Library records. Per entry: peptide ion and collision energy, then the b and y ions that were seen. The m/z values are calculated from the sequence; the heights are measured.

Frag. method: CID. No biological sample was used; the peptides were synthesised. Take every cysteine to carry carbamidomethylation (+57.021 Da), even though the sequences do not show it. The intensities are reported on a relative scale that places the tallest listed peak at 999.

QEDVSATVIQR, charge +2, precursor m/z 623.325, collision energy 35
(774.447,999) (y7) | (416.262,424) (y3) |
(616.378,363) (y5) | (687.415,333) (y6) |
(515.330,242) (y4) | (988.542,212) (y9) |
(303.178,121) (y2) | (472.204,121) (b4) |
(873.515,91) (y8) | (258.108,61) (b2) |
(559.236,61) (b5) | (373.135,30) (b3) |
(731.321,30) (b7) | (830.389,30) (b8)

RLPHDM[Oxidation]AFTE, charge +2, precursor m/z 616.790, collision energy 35
(492.740,999) (b8²⁺) | (543.263,965) (b9²⁺) |
(419.205,528) (b7²⁺) | (984.472,483) (b8) |
(504.304,281) (b4) | (963.388,270) (y8) |
(249.108,247) (y2) | (837.404,225) (b7) |
(270.192,157) (b2) | (383.687,123) (b6²⁺) |
(467.214,101) (y4) | (766.366,101) (b6) |
(1085.520,79) (b9) | (396.177,67) (y3) |
(538.740,56) (y9²⁺) | (729.276,56) (y6) |
(866.335,45) (y7) | (310.169,34) (b5²⁺) |
(482.197,34) (y8²⁺) | (367.245,22) (b3) |
(433.671,22) (y7²⁺)

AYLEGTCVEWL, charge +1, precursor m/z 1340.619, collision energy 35
(1209.525,999) (b10) | (1023.445,519) (b9) |
(894.403,160) (b8) | (1106.519,140) (y9) |
(993.435,90) (y8) | (706.323,50) (y5) |
(795.334,50) (b7) | (864.392,50) (y7) |
(635.304,20) (b6) | (807.371,20) (y6)

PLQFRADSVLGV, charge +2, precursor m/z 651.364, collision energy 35
(564.314,999) (b10²⁺) | (1014.537,859) (b9) |
(592.825,559) (b11²⁺) | (507.772,539) (b9²⁺) |
(828.436,220) (b7) | (642.372,200) (b5) |
(288.192,160) (y3) | (1091.584,140) (y10) |
(1127.621,130) (b10) | (915.468,120) (b8) |
(339.203,90) (b3) | (458.238,90) (b8²⁺) |
(963.526,90) (y9) | (414.722,80) (b7²⁺) |
(474.292,50) (y5) | (486.271,50) (b4) |
(713.409,50) (b6) | (211.144,40) (b2) |
(387.260,30) (y4) | (546.296,30) (y10²⁺) |
(816.457,30) (y8) | (1184.642,20) (b11) |
(357.208,10) (b6²⁺) | (589.319,10) (y6) |
(602.838,10) (y11²⁺)

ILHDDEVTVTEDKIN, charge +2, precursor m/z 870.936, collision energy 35
(804.909,999) (b14²⁺) | (757.852,599) (y13²⁺) |
(822.399,360) (b7) | (1022.515,330) (b9) |
(719.357,280) (y6) | (748.367,220) (b13²⁺) |
(919.473,200) (y8) | (1367.633,140) (b12) |
(814.394,130) (y14²⁺) | (1123.563,130) (b10) |
(1377.638,120) (y12) | (723.331,110) (b6) |
(818.425,100) (y7) | (923.447,100) (b8) |
(1252.606,90) (b11) | (594.288,80) (b5) |
(1147.584,70) (y10) | (1262.611,70) (y11) |
(364.234,60) (b3) | (489.267,60) (y4) |
(618.309,60) (y5) | (1018.542,60) (y9) |
(1495.728,50) (b13) | (374.240,40) (y3) |
(479.261,40) (b4) | (1514.697,40) (y13) |
(626.806,20) (b11²⁺) | (684.320,10) (b12²⁺)

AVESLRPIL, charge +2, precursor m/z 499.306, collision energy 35
(827.499,999) (y7) | (656.373,674) (b6) |
(698.456,674) (y6) | (342.239,624) (y3) |
(414.253,450) (y7²⁺) | (611.424,350) (y5) |
(433.758,325) (b8²⁺) | (171.113,250) (b2) |
(463.787,225) (y8²⁺) | (866.509,225) (b8) |
(300.155,175) (b3) | (387.187,125) (b4) |
(349.732,50) (y6²⁺) | (377.216,50) (b7²⁺) |
(245.186,25) (y2)

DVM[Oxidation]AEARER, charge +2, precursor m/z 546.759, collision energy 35
(489.245,999) (y8²⁺) | (531.300,160) (y4) |
(918.399,160) (b8) | (175.119,110) (y1) |
(439.711,70) (y7²⁺) | (266.154,60) (y4²⁺) |
(362.138,60) (b3) | (366.193,50) (y6²⁺) |
(731.379,40) (y6) | (215.103,30) (b2) |
(304.162,30) (y2) | (433.175,30) (b4) |
(460.263,20) (y3) | (562.218,20) (b5) |
(660.342,20) (y5) | (789.356,20) (b7) |
(330.675,10) (y5²⁺) | (459.703,10) (b8²⁺) |
(633.255,10) (b6)

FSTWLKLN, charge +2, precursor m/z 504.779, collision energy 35
(487.324,999) (y4) | (774.451,380) (y6) |
(673.403,360) (y5) | (387.729,320) (y6²⁺) |
(374.240,220) (y3) | (876.498,160) (b7) |
(235.108,120) (b2) | (635.319,100) (b5) |
(337.205,60) (y5²⁺) | (431.245,60) (y7²⁺) |
(861.483,60) (y7) | (246.145,40) (y2) |
(336.155,40) (b3) | (522.235,40) (b4) |
(763.414,40) (b6)

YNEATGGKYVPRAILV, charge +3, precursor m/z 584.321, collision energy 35
(817.438,999) (b15²⁺) | (737.425,729) (y14²⁺) |
(668.445,689) (y6) | (760.896,280) (b14²⁺) |
(672.904,260) (y13²⁺) | (794.446,230) (y15²⁺) |
(278.114,140) (b2) | (542.259,140) (b10²⁺) |
(637.385,140) (y12²⁺) | (492.725,100) (b9²⁺) |
(407.156,70) (b3) | (984.442,70) (b9) |
(334.726,50) (y6²⁺) | (478.193,50) (b4) |
(767.514,50) (y7) | (231.170,40) (y2) |
(930.577,40) (y8) | (821.379,30) (b8) |
(1083.510,30) (b10) | (344.254,20) (y3) |
(415.292,20) (y4) | (558.350,20) (y10²⁺) |
(586.861,20) (y11²⁺) | (704.354,10) (b13²⁺)

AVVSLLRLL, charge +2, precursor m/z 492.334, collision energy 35
(514.371,999) (y4) | (739.482,519) (b7) |
(407.281,490) (y7²⁺) | (714.487,490) (y6) |
(470.297,430) (b5) | (813.556,390) (y7) |
(401.287,370) (y3) | (852.567,370) (b8) |
(245.186,270) (y2) | (426.787,250) (b8²⁺) |
(583.381,240) (b6) | (270.181,160) (b3) |
(171.113,150) (b2) | (627.455,150) (y5) |
(357.213,120) (b4) | (370.245,120) (b7²⁺) |
(456.816,20) (y8²⁺)

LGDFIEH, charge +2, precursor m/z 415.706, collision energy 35
(660.299,999) (y5) | (717.320,919) (y6) |
(398.203,430) (y3) | (545.272,410) (y4) |
(171.113,350) (b2) | (286.140,350) (b3) |
(546.292,180) (b5) | (285.119,110) (y2) |
(156.077,100) (y1) | (433.208,100) (b4) |
(330.653,40) (y5²⁺) | (675.335,40) (b6) |
(359.164,20) (y6²⁺)

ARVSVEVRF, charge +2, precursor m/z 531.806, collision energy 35
(642.357,999) (b6) | (421.256,939) (y3) |
(449.267,849) (b8²⁺) | (513.314,709) (b5) |
(835.467,210) (y7) | (741.425,140) (b7) |
(496.288,110) (y8²⁺) | (550.298,100) (y4) |
(736.399,100) (y6) | (649.367,90) (y5) |
(166.086,80) (y1) | (414.246,80) (b4) |
(418.237,80) (y7²⁺) | (897.526,80) (b8) |
(322.187,70) (y2) | (371.216,60) (b7²⁺) |
(327.214,50) (b3) | (228.146,40) (b2) |
(275.653,40) (y4²⁺) | (257.161,30) (b5²⁺) |
(368.703,30) (y6²⁺) | (325.187,20) (y5²⁺) |
(207.627,10) (b4²⁺)